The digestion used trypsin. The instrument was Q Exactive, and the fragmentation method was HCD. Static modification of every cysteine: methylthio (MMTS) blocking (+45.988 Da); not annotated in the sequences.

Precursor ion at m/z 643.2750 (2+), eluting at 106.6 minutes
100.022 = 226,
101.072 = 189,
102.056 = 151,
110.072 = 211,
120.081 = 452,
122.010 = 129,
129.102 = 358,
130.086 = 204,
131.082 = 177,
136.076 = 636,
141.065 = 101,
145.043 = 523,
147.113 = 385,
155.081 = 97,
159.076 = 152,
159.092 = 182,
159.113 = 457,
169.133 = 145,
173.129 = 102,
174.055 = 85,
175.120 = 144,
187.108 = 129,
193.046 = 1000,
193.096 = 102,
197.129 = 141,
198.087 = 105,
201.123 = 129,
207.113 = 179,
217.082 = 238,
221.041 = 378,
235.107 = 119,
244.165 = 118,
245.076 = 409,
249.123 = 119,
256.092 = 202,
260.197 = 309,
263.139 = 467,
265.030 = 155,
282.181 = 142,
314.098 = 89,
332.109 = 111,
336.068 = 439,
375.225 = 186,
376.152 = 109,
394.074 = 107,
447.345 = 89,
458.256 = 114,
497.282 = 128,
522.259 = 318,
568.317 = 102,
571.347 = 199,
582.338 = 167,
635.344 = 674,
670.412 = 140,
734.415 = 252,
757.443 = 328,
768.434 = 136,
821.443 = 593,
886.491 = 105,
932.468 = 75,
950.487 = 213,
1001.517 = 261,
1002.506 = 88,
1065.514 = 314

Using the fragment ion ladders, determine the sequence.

Given a precursor m/z of 643.2750 and a charge of 2+, the neutral mass equals 1284.535 Da.

Here is the y series, read from the C-terminus and starting from water plus a proton (19.018):
y1 147.113: +128.095 = K
y2 260.197: +113.084 = L/I
y3 375.225: +115.028 = D
y4 522.259: +147.034 = M(+15.99)
y5 635.344: +113.085 = L/I
y6 734.415: +99.071 = V
y7 821.443: +87.028 = S
y8 950.487: +129.044 = E
y9 1065.514: +115.027 = D
Spacing between the final y ion and MH+: 220.03 = a gap, perhaps A + C(+45.99)

b series (read from the N-terminus; start 1.007, a proton):
b2 221.041: +220.034 = a gap, perhaps A + C(+45.99)
b3 336.068: +115.027 = D

From these steps alone: <gap 220.034>DESVLM(ox)DLK. L = Leu or Ile.

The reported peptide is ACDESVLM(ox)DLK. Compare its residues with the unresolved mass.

220.034 = AC(mmts) (calculated 220.034)
The peptide's calculated mass is 1284.540 Da.

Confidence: almost certain
Explained peaks: 102.056 is immonium E | 129.102 is y1-H2O | 130.086 is y1-NH3 | 147.113 is y1 | 193.046 is a2 | 221.041 is b2 | 260.197 is y2 | 314.098 is DES-H2O internal | 332.109 is DES internal | 336.068 is b3 | 375.225 is y3 | 376.152 is LM(ox)D internal | 394.074 is CDE internal | 522.259 is y4 | 571.347 is y5-CH4SO | 635.344 is y5 | 670.412 is y6-CH4SO | 734.415 is y6 | 757.443 is y7-CH4SO | 821.443 is y7 | 886.491 is y8-CH4SO | 932.468 is y8-H2O | 950.487 is y8 | 1001.517 is y9-CH4SO | 1065.514 is y9